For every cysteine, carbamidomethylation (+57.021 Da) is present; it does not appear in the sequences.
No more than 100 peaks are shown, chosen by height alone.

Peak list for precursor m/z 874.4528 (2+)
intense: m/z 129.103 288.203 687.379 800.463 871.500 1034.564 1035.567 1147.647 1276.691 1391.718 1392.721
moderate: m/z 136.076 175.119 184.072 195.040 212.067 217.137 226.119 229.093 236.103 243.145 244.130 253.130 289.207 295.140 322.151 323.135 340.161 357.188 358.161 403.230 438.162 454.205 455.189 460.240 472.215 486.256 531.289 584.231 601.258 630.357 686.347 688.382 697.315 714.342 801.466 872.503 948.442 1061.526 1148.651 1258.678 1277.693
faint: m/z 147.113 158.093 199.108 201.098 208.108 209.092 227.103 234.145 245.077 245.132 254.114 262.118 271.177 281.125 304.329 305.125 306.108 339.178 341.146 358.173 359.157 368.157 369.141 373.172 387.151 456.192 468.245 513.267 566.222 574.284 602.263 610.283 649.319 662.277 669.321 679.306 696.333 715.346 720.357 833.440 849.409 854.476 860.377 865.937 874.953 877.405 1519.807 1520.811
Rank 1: NNKDEIYAIGVQDLR, probability 99%
Theoretical neutral mass: 1746.8901 Da; Bonds covered: 13 of 14; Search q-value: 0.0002; Order not shown by the fragments: none
Annotation: 136.076 [imm Y], 158.093 [y1-NH3], 175.119 [y1], 201.098 [a2], 212.067 [b2-NH3], 229.093 [b2], 243.145 [internal NK], 244.130 [internal KD], 245.077 [internal DE], 245.132 [internal KD M+1], 271.177 [y2-NH3], 288.203 [y2], 289.207 [y2 M+1], 339.178 [b3-H2O], 340.161 [b3-NH3], 357.188 [b3], 358.161 [internal DEI], 358.173 [internal NKD], 373.172 [internal KDE], 403.230 [y3], 454.205 [b4-H2O], 455.189 [b4-NH3], 456.192 [b4-NH3 M+1], 472.215 [b4], 486.256 [internal KDEI], 531.289 [y4], 584.231 [b5-NH3], 601.258 [b5], 602.263 [b5 M+1], 630.357 [y5], 686.347 [a6], 687.379 [y6], 688.382 [y6 M+1], 696.333 [b6-H2O], 697.315 [b6-NH3], 714.342 [b6], 715.346 [b6 M+1], 800.463 [y7], 801.466 [y7 M+1], 849.409 [a7], 854.476 [y8-NH3], 860.377 [b7-NH3], 865.937 [precursor-NH3²⁺], 871.500 [y8], 872.503 [y8 M+1], 877.405 [b7], 948.442 [b8], 1034.564 [y9], 1035.567 [y9 M+1], 1061.526 [b9], 1147.647 [y10], 1148.651 [y10 M+1], 1258.678 [y11-H2O], 1276.691 [y11], 1277.693 [y11 M+1], 1391.718 [y12], 1392.721 [y12 M+1], 1519.807 [y13], 1520.811 [y13 M+1]

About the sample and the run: Peptides were generated by digestion with trypsin. Run on Q Exactive.